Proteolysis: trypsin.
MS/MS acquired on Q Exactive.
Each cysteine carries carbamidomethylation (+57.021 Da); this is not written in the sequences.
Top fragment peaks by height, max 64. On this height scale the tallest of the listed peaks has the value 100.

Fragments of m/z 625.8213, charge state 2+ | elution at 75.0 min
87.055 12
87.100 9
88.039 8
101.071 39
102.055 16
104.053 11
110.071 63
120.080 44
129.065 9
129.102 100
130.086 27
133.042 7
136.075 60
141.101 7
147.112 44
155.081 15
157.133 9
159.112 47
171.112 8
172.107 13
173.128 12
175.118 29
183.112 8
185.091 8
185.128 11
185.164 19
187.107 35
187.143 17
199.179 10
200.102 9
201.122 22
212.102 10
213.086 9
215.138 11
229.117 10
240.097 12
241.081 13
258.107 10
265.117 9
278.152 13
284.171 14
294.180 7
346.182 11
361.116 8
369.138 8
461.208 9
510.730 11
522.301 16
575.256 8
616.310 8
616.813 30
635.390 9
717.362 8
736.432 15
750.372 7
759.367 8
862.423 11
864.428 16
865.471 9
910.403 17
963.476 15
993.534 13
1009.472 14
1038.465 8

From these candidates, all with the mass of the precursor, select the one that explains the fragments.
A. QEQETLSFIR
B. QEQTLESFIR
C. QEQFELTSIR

A, that is, QEQETLSFIR.

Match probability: 99%
Peak labels: 120.08 is immonium F, 101.07 is a1, 616.81 is precursor-18(2+), 175.12 is y1, 522.30 is y4, 102.06 is immonium E, 736.43 is y6, 993.53 is y8, 241.08 is b2-17, 240.10 is b2-18, 258.11 is b2, 635.39 is y5, 865.47 is y7, 369.14 is b3-17